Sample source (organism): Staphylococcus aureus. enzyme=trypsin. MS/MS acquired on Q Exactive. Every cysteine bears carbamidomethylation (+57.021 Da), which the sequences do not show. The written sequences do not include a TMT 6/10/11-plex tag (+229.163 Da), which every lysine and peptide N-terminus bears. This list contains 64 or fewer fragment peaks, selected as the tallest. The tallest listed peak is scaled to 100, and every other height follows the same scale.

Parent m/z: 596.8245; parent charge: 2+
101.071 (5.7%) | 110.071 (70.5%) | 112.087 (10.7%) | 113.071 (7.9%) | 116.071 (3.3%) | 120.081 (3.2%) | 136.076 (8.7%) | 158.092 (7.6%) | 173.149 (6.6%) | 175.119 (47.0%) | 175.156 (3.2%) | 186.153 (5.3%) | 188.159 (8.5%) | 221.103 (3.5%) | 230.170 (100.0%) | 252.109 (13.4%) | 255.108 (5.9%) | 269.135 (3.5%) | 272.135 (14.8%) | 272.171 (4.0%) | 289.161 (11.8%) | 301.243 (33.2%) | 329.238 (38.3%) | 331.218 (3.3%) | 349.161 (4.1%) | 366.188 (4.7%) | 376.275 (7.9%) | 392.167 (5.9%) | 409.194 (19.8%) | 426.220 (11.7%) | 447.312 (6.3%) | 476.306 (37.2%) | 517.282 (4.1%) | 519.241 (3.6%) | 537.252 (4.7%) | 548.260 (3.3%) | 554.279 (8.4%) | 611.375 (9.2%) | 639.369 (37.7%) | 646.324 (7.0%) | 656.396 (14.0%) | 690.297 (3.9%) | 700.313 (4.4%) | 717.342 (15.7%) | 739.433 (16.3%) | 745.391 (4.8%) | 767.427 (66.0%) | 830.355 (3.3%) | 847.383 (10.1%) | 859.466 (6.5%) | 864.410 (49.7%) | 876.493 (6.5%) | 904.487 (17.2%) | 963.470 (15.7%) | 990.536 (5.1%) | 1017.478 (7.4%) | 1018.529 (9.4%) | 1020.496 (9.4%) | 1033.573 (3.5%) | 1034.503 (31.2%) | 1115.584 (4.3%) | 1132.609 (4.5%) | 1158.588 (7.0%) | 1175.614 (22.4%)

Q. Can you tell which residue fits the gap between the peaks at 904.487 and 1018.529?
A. Difference 114.042, in line with asparagine (N) (residue mass 114.043).

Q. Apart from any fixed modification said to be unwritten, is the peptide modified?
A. No modification to report.

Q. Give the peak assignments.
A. 175.119 y1 +R | 289.161 y2 +N | 426.220 y3 +H | 554.279 y4 +Q | 717.342 y5 +Y | 864.410 y6 +F | 329.238 b1 +V | 476.306 b2 +F | 639.369 b3 +Y | 767.427 b4 +Q | 904.487 b5 +H | 1018.529 b6 +N | 158.092 y1-NH3 | 272.135 y2-NH3 | 409.194 y3-NH3 | 537.252 y4-NH3 | 700.313 y5-NH3 | 847.383 y6-NH3 | 301.243 a1 | 611.375 a3 | 739.433 a4 | 876.493 a5 | 990.536 a6 | 252.109 HN internal | 101.071 immonium Q | 110.071 immonium H | 112.087 immonium R-NH3 | 120.081 immonium F | 136.076 immonium Y | 230.170 intact tag

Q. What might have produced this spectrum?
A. VFYQHNR
Confidence: 99%
Also possible: none close

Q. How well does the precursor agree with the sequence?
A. Theory gives m/z 596.8249; the error is then -0.6 ppm.

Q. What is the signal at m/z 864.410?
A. m/z 864.410 is identified as y6, representing the last 6 residues (FYQHNR), charge 1+.